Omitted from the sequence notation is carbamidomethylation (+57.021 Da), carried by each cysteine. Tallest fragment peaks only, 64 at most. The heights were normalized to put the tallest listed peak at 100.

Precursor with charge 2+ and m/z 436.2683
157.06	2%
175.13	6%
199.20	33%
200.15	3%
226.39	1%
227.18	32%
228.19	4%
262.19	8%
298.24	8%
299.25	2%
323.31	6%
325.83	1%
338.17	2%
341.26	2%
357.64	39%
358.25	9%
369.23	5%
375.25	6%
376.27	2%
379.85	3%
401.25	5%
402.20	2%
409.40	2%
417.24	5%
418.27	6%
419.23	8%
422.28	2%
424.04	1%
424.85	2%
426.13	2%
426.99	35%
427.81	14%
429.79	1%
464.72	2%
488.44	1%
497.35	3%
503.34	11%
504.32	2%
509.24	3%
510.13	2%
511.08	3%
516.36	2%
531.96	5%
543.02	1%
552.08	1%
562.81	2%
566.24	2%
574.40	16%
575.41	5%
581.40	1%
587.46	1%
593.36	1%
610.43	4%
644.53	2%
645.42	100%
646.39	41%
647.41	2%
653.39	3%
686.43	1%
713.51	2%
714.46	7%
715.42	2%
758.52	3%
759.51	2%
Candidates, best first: {"LLAAQLSR": "confident"}
PTMs: none; Molecular formula: C38H70N12O11; Cleavages seen: 7 of 7; Organism: Chlamydomonas reinhardtii
Assigned peaks:
m/z 645.42: y6
m/z 646.39: y6 M+1
m/z 426.99: p-H2O^2
m/z 199.20: a2
m/z 227.18: b2
m/z 574.40: y5
m/z 503.34: y4
m/z 358.25: y3-NH3
m/z 298.24: b3
m/z 262.19: y2
m/z 175.13: y1
m/z 323.31: y6^2
m/z 375.25: y3
m/z 575.41: y5 M+1
m/z 369.23: b4
m/z 610.43: b6
m/z 497.35: b5
m/z 379.85: y7^2
m/z 758.52: y7
m/z 341.26: a4
m/z 504.32: y4 M+1
m/z 759.51: y7 M+1
m/z 376.27: y3 M+1

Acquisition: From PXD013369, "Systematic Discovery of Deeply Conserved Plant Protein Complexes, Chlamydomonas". The sample originates from Chlamydomonas reinhardtii. Conditions of this sample: run type: fraction series; strain: UTEX 2337 (cell wall-less); material: whole cells; extract: nuclear extract (CelLytic PN kit); method: size exclusion fractionation (BioSep-SEC-s4000), Orbitrap Fusion; fraction: 34. Enzyme used for proteolysis: trypsin. Fragments were measured at unit resolution, so match them within 0.5 m/z.